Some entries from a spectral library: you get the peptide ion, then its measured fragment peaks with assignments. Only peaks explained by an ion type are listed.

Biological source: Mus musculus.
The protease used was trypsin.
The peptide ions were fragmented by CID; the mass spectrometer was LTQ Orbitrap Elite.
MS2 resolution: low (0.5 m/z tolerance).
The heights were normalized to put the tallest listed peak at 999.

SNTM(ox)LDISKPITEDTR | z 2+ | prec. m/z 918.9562
1. 276.2; 999 [y2]
2. 374.3; 26 [y3-NH3]
3. 391.1; 132 [y3]
4. 433.3; 89 [b4-NH3]
5. 480.3; 40 [y8++]
6. 546.4; 103 [b5-NH3]
7. 621.5; 103 [y5]
8. 660.4; 96 [b6-H2O]
9. 661.4; 250 [b6-NH3]
10. 662.4; 51 [b6-NH3 M+1]
11. 768.3; 40 [y13++]
12. 791.3; 35 [b7]
13. 831.5; 222 [y7]
14. 832.3; 98 [y7 M+1]
15. 878.5; 116 [b8]
16. 942.5; 80 [y8-NH3]
17. 959.7; 45 [y8]
18. 1047.0; 253 [y9]
19. 1047.9; 47 [y9 M+1]
20. 1159.9; 92 [y10]
21. 1561.9; 260 [b14]
Chance of being right: 0.99

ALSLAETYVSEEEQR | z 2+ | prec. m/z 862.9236
1. 254.6; 167 [b3-H2O]
2. 303.4; 188 [y2]
3. 428.4; 152 [a5]
4. 438.4; 275 [b5-H2O]
5. 585.6; 126 [b6]
6. 668.6; 120 [b7-H2O]
7. 690.7; 448 [y5]
8. 777.6; 999 [y6]
9. 876.8; 473 [y7]
10. 930.6; 215 [b9-H2O]
11. 1035.8; 181 [b10]
12. 1140.7; 152 [y9]
13. 1269.7; 555 [y10]
14. 1340.9; 384 [y11]
Chance of being right: 0.95

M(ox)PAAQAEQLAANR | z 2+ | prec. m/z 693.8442
1. 298.2; 498 [b3-H2O]
2. 316.3; 419 [b3]
3. 343.3; 236 [y3-NH3]
4. 360.4; 885 [y3]
5. 361.4; 155 [y3 M+1]
6. 387.3; 571 [b4]
7. 431.3; 999 [y4]
8. 432.4; 155 [y4 M+1]
9. 515.4; 336 [b5]
10. 544.5; 282 [y5]
11. 568.4; 453 [b6-H2O]
12. 672.5; 716 [y6]
13. 801.5; 530 [y7]
14. 872.6; 722 [y8]
15. 956.7; 212 [b9]
16. 957.7; 150 [b9 M+1]
17. 1000.6; 403 [y9]
18. 1071.6; 317 [y10]
Chance of being right: 0.99